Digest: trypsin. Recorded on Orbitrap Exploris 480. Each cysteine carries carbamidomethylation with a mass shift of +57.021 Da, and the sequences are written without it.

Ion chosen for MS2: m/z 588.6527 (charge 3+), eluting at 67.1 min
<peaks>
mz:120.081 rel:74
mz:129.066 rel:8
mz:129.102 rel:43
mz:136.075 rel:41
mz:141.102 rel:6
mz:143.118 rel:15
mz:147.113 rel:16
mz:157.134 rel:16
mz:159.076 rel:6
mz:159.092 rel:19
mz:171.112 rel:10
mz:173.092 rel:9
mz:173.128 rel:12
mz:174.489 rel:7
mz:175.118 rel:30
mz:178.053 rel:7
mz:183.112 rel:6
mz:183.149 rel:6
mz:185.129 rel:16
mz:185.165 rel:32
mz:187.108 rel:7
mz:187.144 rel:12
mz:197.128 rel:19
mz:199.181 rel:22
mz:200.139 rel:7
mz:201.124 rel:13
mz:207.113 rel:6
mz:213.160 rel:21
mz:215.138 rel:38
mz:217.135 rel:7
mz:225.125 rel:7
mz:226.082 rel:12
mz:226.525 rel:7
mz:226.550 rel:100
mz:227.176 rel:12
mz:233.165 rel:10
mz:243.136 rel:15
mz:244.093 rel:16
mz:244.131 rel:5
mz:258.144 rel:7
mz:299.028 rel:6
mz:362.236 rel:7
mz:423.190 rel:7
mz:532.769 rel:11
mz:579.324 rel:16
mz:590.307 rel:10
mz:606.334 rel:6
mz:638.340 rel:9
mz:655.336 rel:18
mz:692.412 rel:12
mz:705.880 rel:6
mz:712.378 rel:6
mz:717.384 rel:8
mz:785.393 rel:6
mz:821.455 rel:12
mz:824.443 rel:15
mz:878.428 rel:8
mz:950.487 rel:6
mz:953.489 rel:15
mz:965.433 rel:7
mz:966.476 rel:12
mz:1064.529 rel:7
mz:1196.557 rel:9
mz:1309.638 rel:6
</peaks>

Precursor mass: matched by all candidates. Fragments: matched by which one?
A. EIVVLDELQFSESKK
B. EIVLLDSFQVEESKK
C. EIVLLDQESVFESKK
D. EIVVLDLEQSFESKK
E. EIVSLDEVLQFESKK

EIVLLDQESVFESKK, labeled C. Matched b and y fragment ions: 3 for A, 6 for B, 9 for C, 4 for D and 4 for E.

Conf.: 0.99
Ion assignments: [(120.081, "immonium F"), (129.102, "y1-H2O"), (147.113, "y1"), (215.138, "a2"), (225.125, "b2-H2O"), (243.136, "b2"), (362.236, "y3"), (532.769, "y9-NH3²⁺"), (638.340, "y5"), (655.336, "y11²⁺"), (824.443, "y7"), (953.489, "y8"), (1064.529, "y9-NH3"), (1196.557, "y10"), (1309.638, "y11")]